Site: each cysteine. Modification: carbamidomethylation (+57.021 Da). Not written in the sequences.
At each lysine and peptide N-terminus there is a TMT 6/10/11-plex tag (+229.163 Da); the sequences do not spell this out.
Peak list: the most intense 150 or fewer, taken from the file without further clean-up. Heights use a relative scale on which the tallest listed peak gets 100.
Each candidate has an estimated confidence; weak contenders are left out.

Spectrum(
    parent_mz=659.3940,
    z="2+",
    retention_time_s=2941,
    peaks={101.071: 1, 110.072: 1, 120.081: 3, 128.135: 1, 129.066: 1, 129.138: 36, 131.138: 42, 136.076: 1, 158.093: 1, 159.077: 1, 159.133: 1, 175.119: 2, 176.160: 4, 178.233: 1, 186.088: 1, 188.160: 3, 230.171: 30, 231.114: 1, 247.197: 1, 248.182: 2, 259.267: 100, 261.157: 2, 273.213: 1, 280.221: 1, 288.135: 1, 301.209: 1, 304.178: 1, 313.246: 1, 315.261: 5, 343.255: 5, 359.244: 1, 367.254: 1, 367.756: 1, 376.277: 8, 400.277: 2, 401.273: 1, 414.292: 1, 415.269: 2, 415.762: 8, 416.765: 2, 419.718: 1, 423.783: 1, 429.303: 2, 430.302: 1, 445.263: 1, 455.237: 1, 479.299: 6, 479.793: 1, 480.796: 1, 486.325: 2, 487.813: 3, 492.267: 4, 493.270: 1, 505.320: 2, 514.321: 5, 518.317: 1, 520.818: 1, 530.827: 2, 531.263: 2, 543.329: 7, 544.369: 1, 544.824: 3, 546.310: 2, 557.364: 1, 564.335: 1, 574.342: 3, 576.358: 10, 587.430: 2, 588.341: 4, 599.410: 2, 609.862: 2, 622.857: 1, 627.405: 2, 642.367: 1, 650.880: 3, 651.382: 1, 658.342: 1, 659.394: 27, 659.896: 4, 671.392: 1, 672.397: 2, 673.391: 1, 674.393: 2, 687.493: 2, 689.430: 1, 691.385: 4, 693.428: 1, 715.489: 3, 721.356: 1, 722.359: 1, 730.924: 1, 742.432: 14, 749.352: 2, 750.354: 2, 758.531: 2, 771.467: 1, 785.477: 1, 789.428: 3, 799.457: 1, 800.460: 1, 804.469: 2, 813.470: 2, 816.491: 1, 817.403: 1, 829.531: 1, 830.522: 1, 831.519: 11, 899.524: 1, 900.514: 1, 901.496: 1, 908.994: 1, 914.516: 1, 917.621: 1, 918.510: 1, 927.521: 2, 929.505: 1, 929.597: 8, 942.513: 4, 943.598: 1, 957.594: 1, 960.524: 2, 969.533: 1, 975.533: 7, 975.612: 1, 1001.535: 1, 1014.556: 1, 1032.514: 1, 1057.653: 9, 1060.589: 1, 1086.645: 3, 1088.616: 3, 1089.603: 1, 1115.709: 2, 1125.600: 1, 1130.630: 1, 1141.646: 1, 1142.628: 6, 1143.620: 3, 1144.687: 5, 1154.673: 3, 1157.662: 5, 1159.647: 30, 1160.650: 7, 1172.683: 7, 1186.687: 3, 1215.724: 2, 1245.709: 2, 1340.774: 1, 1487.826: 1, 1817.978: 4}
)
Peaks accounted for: 376.28 (y1 +K), 505.32 (y2 +E), 576.36 (y3 +A), 691.39 (y4 +D), 804.47 (y5 +L), 918.51 (y6 +N), 975.53 (y7 +G), 343.26 (b1 +L), 400.28 (b2 +G), 514.32 (b3 +N), 627.41 (b4 +L), 742.43 (b5 +D), 813.47 (b6 +A), 942.51 (b7 +E), 315.26 (a1), 486.33 (a3), 599.41 (a4), 785.48 (a6), 914.52 (a7), 650.88 (precursor-NH3++), 659.39 (precursor++), 230.17 (cleaved tag), 128.14 (reporter ion), 129.14 (reporter ion), 131.14 (reporter ion), 651.38 (precursor-NH3++ 13C), 659.90 (precursor++ 13C)
Putative peptide: LGNLDAEK
Reliability: 99%
Modified residues: only the fixed ones
Elemental formula: C52[13C]8H102N12[15N]2O18
Precursor error: +2.2 ppm
Explained intensity: 38%
Source protein: Fumarate hydratase class II (fumC, P07343)
Residues: 61-68
Protein's organism: Bacillus subtilis
Observed mass: 1316.773 Da
Stretches of unproven order: none

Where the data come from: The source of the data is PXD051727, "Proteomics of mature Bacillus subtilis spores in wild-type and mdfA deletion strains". The material is from Bacillus subtilis PY79. Sample conditions: strain: PY79; material: mature spores; extract: high pH reversed-phase peptide fraction; fraction: 3. Protein cleavage by trypsin. Note that the instrument was Orbitrap Fusion.